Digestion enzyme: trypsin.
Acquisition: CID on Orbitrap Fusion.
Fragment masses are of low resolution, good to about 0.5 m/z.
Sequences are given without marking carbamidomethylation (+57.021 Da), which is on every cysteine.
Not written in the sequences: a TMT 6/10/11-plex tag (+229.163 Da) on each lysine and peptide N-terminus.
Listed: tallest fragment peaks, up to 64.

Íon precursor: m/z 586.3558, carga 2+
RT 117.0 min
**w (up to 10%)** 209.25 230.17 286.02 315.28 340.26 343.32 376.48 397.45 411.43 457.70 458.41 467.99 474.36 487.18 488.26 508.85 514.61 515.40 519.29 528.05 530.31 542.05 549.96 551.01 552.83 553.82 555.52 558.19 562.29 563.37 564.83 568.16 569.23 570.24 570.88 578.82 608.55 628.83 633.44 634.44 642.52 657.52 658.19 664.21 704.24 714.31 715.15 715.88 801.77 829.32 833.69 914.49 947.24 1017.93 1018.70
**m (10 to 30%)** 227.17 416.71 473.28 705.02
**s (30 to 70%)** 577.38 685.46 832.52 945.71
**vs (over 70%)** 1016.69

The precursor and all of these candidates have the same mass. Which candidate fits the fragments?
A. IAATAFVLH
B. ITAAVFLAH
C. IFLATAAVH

Option B, ITAAVFLAH.

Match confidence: 99%
Annotation: {"y2-H2O": 209.25, "y2": 227.17, "a1": 315.28, "y3": 340.26, "b1": 343.32, "y4": 487.18, "y4 isotope": 488.26, "b3": 515.40, "prec-H2O++": 577.38, "b5": 685.46, "b6": 832.52, "b6 isotope": 833.69, "b7": 945.71, "b8": 1016.69}